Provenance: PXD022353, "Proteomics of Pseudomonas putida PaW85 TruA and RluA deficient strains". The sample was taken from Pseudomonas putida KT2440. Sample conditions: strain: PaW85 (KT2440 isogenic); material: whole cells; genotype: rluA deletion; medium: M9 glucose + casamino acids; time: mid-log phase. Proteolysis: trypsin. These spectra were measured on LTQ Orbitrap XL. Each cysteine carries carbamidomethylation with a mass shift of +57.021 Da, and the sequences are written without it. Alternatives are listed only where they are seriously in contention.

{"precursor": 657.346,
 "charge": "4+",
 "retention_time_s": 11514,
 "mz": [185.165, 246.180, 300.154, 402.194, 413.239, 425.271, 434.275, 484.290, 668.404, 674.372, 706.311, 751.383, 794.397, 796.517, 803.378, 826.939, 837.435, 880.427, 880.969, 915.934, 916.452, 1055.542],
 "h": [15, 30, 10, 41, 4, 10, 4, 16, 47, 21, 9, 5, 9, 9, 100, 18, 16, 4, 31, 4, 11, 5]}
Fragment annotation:
mz,ion
246.18,y2 +VK
674.37,y6
837.44,y7 +Y
751.38,y13++
880.43,y15++ +EE
915.93,y16++ +A
484.29,b4
668.40,b6 +LA
796.52,b7 +K
434.28,b8++ +A
826.94,b15++
794.40,b21+++
425.27,b8-H2O++
300.15,DLA internal
413.24,LDLA internal
Proposed peptide: VRLDLAKAEEILDADHYGLEEVK
Estimated confidence: 90%
Cleavages seen: 9 of 22 | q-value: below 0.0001 | Protein: Lon protease (lon-II, Q88KI8) | Location: 305-327 | Organism: Pseudomonas putida | Observed mass: 2625.355 Da | Stretches of unproven order: V1-D4, L5-A6, I11-D15, G18-E21, V22-K23